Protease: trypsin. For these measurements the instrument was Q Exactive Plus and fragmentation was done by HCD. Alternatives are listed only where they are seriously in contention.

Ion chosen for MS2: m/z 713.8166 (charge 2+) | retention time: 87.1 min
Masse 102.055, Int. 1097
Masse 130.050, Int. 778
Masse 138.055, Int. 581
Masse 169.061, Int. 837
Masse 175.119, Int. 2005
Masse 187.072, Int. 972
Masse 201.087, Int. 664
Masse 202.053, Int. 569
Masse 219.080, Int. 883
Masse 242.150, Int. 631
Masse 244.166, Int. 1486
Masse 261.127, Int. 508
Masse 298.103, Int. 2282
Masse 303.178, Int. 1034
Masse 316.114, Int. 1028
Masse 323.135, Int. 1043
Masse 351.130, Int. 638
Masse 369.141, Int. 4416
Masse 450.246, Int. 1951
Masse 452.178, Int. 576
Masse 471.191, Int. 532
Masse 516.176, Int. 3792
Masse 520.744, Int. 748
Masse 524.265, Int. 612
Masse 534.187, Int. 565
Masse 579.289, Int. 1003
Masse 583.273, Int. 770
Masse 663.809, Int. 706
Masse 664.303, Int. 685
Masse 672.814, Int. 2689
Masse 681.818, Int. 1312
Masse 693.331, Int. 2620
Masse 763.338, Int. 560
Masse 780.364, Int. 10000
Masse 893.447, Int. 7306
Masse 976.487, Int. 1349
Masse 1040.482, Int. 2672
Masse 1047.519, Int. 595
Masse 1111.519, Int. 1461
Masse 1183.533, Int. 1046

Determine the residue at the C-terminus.
R, arginine.

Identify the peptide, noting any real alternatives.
{"EGEAM[Oxidation]LSNEFQR": "almost certain, 99%"}

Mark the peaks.
102.06 [a1] | 169.06 [b2-18] | 175.12 [y1] | 187.07 [b2] | 201.09 [internal EA] | 219.08 [internal AM[Oxidation]] | 261.13 [internal M[Oxidation]L] | 298.10 [b3-18] | 303.18 [y2] | 316.11 [b3] | 369.14 [b4-18] | 450.25 [y3] | 516.18 [b5-18] | 520.74 [y8(2+)] | 534.19 [b5] | 579.29 [y4] | 583.27 [b6-64] | 681.82 [parent-64(2+)] | 693.33 [y5] | 763.34 [y6-17] | 780.36 [y6] | 893.45 [y7] | 976.49 [y8-64] | 1040.48 [y8] | 1047.52 [y9-64] | 1111.52 [y9]

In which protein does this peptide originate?
phosphoinositide 5-phosphatase (Synj, Q5U0V7), residues 320 to 331.

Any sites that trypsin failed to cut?
No missed sites.